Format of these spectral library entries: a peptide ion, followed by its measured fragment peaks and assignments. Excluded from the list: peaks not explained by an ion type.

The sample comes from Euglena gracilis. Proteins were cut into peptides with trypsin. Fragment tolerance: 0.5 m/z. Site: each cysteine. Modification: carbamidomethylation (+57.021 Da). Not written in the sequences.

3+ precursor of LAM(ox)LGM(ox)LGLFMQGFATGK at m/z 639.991
305.15 = 218 = y3
358.18 = 163 = y4-18
502.24 = 234 = b5
523.26 = 226 = y5
580.29 = 909 = y6
581.28 = 234 = y6 M+1
649.28 = 747 = b6
690.33 = 288 = y7-18
691.32 = 407 = y7-17
698.38 = 155 = b13(2+)
708.35 = 999 = y7
709.35 = 191 = y7 M+1
762.36 = 108 = b7
819.39 = 726 = b8
821.40 = 141 = y8-18
839.39 = 927 = y8
840.38 = 144 = y8 M+1
932.48 = 401 = b9
986.47 = 395 = y9
987.48 = 121 = y9 M+1
P(correct): 0.99

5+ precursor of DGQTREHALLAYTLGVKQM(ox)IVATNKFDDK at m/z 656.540
448.18 = 568 = b8(2+)
505.22 = 530 = b9(2+)
561.26 = 999 = b10(2+)
596.78 = 609 = b11(2+)
661.66 = 339 = b18(3+)
678.32 = 176 = b12(2+)
766.36 = 265 = y6
785.42 = 236 = b14(2+)
867.40 = 596 = y7
920.43 = 180 = y8-18
938.45 = 336 = y8
939.45 = 181 = y8 M+1
1008.48 = 254 = b9
P(correct): 0.99